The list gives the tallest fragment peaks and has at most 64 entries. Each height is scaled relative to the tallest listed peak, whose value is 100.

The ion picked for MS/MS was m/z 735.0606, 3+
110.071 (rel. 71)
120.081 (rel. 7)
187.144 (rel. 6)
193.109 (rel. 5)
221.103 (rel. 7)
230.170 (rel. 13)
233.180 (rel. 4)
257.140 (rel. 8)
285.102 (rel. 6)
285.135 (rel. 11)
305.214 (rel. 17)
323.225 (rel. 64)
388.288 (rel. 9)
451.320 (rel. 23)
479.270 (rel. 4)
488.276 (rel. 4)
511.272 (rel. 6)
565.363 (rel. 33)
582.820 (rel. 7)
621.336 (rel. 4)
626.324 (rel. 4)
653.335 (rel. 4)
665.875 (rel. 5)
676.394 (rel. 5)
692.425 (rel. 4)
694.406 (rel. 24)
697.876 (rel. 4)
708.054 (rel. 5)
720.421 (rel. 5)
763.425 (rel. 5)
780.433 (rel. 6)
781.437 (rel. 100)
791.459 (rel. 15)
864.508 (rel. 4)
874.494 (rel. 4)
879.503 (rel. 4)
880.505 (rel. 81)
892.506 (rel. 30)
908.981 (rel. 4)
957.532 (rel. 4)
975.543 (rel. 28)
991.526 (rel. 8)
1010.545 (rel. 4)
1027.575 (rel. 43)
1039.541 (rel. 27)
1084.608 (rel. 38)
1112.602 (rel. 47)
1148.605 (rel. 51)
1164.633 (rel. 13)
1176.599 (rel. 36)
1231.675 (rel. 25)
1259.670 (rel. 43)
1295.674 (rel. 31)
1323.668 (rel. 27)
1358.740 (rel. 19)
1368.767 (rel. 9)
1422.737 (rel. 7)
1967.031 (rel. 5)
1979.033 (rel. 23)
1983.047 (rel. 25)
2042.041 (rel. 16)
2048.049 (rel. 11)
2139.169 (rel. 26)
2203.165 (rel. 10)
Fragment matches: 110.071: H immonium, 120.081: F immonium, 257.140: int. HF-CO, 285.102: int. M[Oxidation]H, 285.135: int. HF, 305.214: tag ion, 451.320: y(1), 565.363: y(2), 582.820: y(7)++, 653.335: b(9)-H2O++, 676.394: y(3)-H2O, 692.425: a(4), 694.406: y(3), 720.421: b(4), 763.425: y(4)-H2O, 781.437: y(4), 791.459: b(5), 864.508: a(6), 874.494: b(6)-H2O, 880.505: y(5), 892.506: b(6), 975.543: b(7)-CH4SO, 1010.545: y(6)-NH3, 1027.575: y(6), 1039.541: b(7), 1112.602: b(8)-CH4SO, 1148.605: a(8), 1164.633: y(7), 1176.599: b(8), 1259.670: b(9)-CH4SO, 1295.674: a(9), 1323.668: b(9), 1358.740: b(10)-CH4SO, 1422.737: b(10), 2203.165: parent
Top candidate: [TMTpro]-TLSNATM[Oxidation]HFVSENK[TMTpro]
Certainty: 0.99
Other contenders: none
Calculated mass: 2202.1600 Da; Error: -0.0 ppm; Share of listed intensity explained: 71%; Backbone bonds with an ion: 10 of 13; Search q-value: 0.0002; Protein: CYFIP related Rac1 interactor A (Cyria, A6HAQ2); Species: Rattus norvegicus; Observed mass: 2202.160 Da

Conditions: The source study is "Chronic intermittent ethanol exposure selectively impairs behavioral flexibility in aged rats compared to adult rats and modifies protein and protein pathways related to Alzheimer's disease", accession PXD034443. Organism of origin: Rattus norvegicus. Sample details: material: hippocampus; time: young adult (8 weeks old at start); tmt mix: ethanol gavage and water gavage rats; fraction: 6. Proteins were cut into peptides with trypsin. Data were collected on Q Exactive HF.